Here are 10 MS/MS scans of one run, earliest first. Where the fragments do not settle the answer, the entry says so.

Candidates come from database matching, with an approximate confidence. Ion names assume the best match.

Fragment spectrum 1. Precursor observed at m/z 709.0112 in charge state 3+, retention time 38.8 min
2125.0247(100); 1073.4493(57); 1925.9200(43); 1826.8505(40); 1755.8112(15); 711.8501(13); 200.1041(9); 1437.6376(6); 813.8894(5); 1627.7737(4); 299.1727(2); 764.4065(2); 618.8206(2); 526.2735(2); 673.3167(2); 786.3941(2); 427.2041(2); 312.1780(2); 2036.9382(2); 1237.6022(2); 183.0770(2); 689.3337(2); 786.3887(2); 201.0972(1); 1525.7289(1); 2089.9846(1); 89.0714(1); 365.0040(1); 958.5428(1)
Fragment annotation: b2-17 183.0770, b2 200.1041, b3 299.1727, y9^2 618.8206, y13^2 813.8894, y7 958.5428, y12 1525.7289, y14 1755.8112, y15 1826.8505, y16 1925.9200, y17-17 2036.9382, prec 2125.0247
Leading candidate: AQVAETSSDYDREKLQER (fairly high, 90%)
Chemical formula: C87H141N27O35
Protein: Chaperonin GroEL (groEL, Q3K7L6)
Measured neutral mass: 2124.012 Da

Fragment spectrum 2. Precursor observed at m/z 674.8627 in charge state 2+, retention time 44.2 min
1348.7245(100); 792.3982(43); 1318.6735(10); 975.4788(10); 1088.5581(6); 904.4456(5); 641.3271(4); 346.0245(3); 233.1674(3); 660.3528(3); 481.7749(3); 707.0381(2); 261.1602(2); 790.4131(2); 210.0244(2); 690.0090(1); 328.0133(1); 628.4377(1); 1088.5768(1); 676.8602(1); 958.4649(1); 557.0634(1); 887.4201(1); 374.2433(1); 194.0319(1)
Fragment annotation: a2 233.1674, b2 261.1602, b3 374.2433, y6 790.4131, y7-17 887.4201, y7 904.4456, y8-17 958.4649, y8 975.4788, y9 1088.5768, prec 1348.7245
Leading candidate: LFLANEKETQR (fairly high, 90%)
Chemical formula: C59H97N17O19
Measured neutral mass: 1347.711 Da

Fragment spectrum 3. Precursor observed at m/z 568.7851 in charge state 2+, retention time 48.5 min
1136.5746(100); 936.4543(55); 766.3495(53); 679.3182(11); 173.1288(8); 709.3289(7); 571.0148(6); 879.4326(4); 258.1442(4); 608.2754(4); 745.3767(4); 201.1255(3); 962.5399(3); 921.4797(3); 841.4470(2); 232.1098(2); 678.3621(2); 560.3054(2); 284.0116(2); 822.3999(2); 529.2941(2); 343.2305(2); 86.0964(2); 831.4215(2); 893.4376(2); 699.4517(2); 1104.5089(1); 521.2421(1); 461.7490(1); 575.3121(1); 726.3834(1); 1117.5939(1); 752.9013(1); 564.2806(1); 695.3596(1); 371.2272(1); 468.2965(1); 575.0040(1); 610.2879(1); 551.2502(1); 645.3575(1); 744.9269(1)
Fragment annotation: imm L/I 86.0964, a2 173.1288, b2 201.1255, b3 258.1442, a4 343.2305, b4 371.2272, y4 521.2421, b6 529.2941, y5 608.2754, y6 679.3182, b8-18 726.3834, y7 766.3495, b9 831.4215, y8 879.4326, y9 936.4543, prec 1136.5746
Leading candidate: SLGLSASQSMR (fairly high, 90%)
Chemical formula: C45H81N15O17S
Measured neutral mass: 1135.556 Da

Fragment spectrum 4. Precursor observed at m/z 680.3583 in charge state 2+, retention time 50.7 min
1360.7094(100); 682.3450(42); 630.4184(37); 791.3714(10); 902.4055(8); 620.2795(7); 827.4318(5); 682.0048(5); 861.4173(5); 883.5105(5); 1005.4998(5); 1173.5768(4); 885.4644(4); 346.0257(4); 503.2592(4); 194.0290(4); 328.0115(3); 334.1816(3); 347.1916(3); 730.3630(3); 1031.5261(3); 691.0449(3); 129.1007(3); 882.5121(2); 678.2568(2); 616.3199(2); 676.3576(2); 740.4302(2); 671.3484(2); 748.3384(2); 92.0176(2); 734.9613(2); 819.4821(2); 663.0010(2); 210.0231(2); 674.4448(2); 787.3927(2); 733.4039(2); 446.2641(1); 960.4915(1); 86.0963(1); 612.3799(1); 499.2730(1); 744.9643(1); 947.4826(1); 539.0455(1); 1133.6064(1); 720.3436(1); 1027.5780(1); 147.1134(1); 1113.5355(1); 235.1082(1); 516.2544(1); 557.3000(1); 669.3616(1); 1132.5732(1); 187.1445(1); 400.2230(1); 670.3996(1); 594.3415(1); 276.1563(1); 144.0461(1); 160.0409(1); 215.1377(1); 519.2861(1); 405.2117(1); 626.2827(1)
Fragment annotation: imm L/I 86.0963, b5 400.2230, b7 612.3799, y12^2 616.3199, y6 620.2795, prec-18^2 671.3484, b8 740.4302, y7 748.3384, b9-18 819.4821, y8 861.4173, y9 960.4915, y10 1031.5261, y11 1132.5732
Leading candidate: AGVTAVIQPGGSM(ox)R (fairly high, 90%)
Chemical formula: C56H98N18O19S
Protein: Bifunctional purine biosynthesis protein PurH (purH, C3K6E0)
Measured neutral mass: 1358.702 Da

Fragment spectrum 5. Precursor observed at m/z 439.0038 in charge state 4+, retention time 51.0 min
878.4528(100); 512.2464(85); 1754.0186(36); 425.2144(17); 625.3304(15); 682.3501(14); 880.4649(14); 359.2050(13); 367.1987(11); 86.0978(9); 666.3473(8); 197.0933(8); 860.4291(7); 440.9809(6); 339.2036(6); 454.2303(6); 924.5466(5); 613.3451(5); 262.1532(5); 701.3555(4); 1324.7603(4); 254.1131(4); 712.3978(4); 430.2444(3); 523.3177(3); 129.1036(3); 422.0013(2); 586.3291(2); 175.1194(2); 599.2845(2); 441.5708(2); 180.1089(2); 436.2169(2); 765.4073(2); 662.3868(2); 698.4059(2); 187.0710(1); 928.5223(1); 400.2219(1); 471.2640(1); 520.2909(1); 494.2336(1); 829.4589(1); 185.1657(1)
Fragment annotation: imm L/I 86.0978, y1 175.1194, y3^2 180.1089, b2 187.0710, y2 262.1532, y3 359.2050, y4 430.2444, y6 586.3291, b13^2 662.3868, y7 701.3555, b7 712.3978, y8 829.4589, b9 924.5466, y9 928.5223
Leading candidate: ADAVKQVLVKDGVAPSR (fairly high, 90%)
Chemical formula: C76H133N23O24
Measured neutral mass: 1751.986 Da

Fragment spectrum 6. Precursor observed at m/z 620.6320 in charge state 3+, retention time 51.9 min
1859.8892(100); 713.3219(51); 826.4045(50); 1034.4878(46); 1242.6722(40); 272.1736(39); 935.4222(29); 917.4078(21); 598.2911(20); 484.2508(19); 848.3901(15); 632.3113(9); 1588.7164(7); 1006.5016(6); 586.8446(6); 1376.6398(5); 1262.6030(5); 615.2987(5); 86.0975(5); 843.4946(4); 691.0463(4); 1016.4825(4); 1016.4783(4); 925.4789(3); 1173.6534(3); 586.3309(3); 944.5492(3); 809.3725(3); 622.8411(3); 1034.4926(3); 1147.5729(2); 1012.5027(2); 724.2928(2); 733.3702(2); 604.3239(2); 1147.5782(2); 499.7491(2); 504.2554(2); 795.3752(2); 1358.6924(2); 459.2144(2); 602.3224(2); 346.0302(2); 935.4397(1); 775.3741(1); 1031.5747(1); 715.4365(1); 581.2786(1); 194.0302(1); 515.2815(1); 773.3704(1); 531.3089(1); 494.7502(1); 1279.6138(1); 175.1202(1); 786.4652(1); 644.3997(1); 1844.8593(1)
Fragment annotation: imm L/I 86.0975, y1 175.1202, y2 272.1736, b8-18^2 459.2144, y4 484.2508, b4 504.2554, y5 598.2911, a5 604.3239, b5 632.3113, y6 713.3219, b6 733.3702, y7-17 809.3725, y7 826.4045, b7 848.3901, b8-18 917.4078, y8 925.4789, b8 935.4222, y9 1012.5027, b9-18 1016.4783, b9 1034.4878, b10 1147.5729, b11 1262.6030, b12 1376.6398, b14 1588.7164, prec 1859.8892
Leading candidate: FRAEQTDSVLDNPDPR (high, 99%)
Chemical formula: C78H122N24O29
Measured neutral mass: 1858.874 Da

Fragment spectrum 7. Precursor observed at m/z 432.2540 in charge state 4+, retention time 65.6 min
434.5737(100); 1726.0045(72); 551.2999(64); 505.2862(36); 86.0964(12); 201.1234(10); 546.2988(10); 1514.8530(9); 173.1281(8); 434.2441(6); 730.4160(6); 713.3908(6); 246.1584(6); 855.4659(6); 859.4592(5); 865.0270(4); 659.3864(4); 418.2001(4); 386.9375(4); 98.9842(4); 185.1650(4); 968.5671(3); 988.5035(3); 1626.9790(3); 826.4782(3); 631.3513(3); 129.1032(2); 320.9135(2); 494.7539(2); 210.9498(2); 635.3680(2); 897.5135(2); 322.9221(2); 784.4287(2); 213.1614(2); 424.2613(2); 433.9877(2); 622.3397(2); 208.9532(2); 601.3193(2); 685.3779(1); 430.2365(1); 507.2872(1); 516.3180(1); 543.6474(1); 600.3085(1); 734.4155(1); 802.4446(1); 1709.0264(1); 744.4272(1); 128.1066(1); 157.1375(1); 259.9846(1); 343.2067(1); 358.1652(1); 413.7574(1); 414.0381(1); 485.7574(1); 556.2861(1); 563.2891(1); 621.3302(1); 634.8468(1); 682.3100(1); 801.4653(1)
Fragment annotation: imm L/I 86.0964, a2 185.1650, b2 213.1614, y2 246.1584, y4 418.2001, y14^3 505.2862, y5 546.2988, y6 659.3864, y7-17 713.3908, y7 730.4160, y8-17 784.4287, y8 801.4653, y9-17 897.5135, prec 1726.0045
Leading candidate: VLTLRDNLAALKGDAR (low, 45%); else VLTLRDNLAAIKGDAR (low, 45%)
I/L variants: identical fragment masses.
Measured neutral mass: 1724.987 Da

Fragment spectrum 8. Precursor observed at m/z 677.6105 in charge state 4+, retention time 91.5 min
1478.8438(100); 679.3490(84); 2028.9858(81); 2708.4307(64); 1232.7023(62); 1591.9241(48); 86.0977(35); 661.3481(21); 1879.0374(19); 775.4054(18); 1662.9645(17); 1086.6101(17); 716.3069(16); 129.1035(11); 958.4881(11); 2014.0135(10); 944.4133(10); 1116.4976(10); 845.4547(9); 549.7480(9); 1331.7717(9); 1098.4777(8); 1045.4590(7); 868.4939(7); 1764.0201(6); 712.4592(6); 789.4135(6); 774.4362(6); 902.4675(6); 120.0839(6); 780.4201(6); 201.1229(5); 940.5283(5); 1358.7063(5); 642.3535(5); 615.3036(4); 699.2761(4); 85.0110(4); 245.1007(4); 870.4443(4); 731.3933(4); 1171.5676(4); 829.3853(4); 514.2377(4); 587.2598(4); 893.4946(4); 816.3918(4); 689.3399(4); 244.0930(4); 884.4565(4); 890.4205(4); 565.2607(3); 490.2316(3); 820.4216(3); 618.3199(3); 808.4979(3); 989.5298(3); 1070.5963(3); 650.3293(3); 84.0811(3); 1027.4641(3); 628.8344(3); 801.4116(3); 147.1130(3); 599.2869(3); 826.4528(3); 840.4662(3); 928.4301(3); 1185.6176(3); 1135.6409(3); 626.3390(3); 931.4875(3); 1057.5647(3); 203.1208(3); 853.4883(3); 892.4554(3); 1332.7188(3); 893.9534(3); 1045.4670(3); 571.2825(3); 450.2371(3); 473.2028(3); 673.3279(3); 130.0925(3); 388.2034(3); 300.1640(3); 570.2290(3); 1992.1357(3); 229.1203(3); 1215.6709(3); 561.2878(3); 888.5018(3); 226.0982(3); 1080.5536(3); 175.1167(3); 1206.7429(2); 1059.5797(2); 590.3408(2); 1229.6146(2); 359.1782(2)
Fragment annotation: imm K-17 84.0811, imm L/I 86.0977, y1-18 129.1035, y1 147.1130, int LD-28 201.1229, a2 203.1208, int LD 229.1203, int NE 244.0930, b3 359.1782, b5-17 570.2290, b5 587.2598, b6-17 699.2761, b6 716.3069, y21^3 826.4528, b7 829.3853, b8 944.4133, b9-18 1027.4641, b9 1045.4590, b10-18 1098.4777, b10 1116.4976, y9 1135.6409, y10-17 1215.6709, y10 1232.7023, y11 1331.7717, y12 1478.8438, y13 1591.9241, y14 1662.9645, y15 1764.0201, y16 1879.0374, y17 1992.1357
Leading candidate: MVQNNELDTAIFVPFSRVEELKK (high, 99%)
Chemical formula: C121H195N31O37S
Measured neutral mass: 2706.413 Da

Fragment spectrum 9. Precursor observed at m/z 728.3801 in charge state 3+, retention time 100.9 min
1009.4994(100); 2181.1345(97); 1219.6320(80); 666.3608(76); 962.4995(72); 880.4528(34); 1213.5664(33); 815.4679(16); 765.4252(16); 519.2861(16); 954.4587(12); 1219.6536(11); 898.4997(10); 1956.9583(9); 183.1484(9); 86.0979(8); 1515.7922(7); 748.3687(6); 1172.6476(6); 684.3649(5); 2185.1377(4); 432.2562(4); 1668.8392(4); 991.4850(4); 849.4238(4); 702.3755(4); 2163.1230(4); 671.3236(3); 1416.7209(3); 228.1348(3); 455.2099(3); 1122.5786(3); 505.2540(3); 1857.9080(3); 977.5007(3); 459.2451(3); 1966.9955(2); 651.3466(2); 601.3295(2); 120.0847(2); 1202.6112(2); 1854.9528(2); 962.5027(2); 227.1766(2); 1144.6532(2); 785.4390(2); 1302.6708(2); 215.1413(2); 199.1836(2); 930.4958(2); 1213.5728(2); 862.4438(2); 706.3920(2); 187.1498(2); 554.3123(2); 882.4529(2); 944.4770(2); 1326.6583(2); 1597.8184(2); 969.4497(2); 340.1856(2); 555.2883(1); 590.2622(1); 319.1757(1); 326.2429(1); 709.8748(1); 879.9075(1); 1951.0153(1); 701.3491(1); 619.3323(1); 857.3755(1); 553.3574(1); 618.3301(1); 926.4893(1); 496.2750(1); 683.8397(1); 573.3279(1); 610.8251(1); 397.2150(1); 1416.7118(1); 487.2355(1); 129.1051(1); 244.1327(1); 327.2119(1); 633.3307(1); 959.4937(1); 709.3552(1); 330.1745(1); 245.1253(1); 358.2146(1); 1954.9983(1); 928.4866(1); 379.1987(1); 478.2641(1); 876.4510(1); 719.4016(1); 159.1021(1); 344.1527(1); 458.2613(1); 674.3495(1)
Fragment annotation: imm L/I 86.0979, a2 199.1836, b2 227.1766, b3 326.2429, y3 459.2451, y5 671.3236, y14^2 879.9075, y7 954.4587, y15 1857.9080, y16 1956.9583
Leading candidate: LLVVQGTAFNWPWPDHFR (fairly high, 90%)
Chemical formula: C106H147N27O24
Measured neutral mass: 2182.118 Da

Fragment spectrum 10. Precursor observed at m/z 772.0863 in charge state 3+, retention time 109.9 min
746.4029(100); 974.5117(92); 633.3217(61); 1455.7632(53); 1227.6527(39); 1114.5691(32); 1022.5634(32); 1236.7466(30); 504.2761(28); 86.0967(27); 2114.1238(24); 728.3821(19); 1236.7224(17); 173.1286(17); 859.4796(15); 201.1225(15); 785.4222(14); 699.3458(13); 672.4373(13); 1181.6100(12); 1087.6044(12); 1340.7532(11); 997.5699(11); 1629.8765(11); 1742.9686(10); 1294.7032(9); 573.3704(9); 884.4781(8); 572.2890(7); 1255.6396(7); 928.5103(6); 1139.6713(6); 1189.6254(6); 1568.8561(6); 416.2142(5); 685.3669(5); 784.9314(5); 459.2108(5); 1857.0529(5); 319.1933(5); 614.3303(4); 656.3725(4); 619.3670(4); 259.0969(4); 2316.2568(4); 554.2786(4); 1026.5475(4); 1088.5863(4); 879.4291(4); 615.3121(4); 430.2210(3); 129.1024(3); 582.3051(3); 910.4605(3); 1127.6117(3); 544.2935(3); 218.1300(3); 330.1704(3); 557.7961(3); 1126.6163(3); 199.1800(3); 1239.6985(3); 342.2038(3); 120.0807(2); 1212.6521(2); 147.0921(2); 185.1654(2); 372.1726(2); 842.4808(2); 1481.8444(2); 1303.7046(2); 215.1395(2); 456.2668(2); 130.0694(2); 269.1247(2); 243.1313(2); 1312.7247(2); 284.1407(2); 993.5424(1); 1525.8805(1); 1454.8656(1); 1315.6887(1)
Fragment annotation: imm L/I 86.0967, y1-18 129.1024, a2 173.1286, b2 201.1225, int LE-28 215.1395, int LE 243.1313, y3 319.1933, b3 330.1704, int DLL 342.2038, int LEE 372.1726, b4 459.2108, y5 504.2761, y10^2 544.2935, b5-18 554.2786, b10^2 557.7961, b5 572.2890, b11^2 614.3303, y6-18 615.3121, y6 633.3217, b6 685.3669, b13^2 728.3821, y7 746.4029, b14^2 784.9314, y8 859.4796, y17^2 928.5103, y9 974.5117, y10 1087.6044, b10 1114.5691, b11 1227.6527, y12 1315.6887, b12 1340.7532, b13 1455.7632, b14 1568.8561, y15 1629.8765, y16 1742.9686, y19 2114.1238
Leading candidate: SLEELIGRTDLLDILEGQTAK (high, 99%)
Chemical formula: C100H172N26O36
Measured neutral mass: 2313.237 Da
Probable second peptide in the scan: LVTDVTTLKQQLLAQSLPPEQLVSIVVR/4 at m/z 772.95, with y5 573.3704, y6 672.4373, y10 1139.6713, y11 1236.7224

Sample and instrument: Taxonomy: Pseudomonas fluorescens. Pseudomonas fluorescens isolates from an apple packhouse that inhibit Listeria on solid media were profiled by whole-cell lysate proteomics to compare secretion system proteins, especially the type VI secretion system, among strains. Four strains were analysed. Conditions of this sample: material: cells; medium: BHI broth; time: 24 h growth; extract: whole-cell lysate, tryptic digest. Peptides were generated by digestion with trypsin. The spectra were recorded on TripleTOF 6600.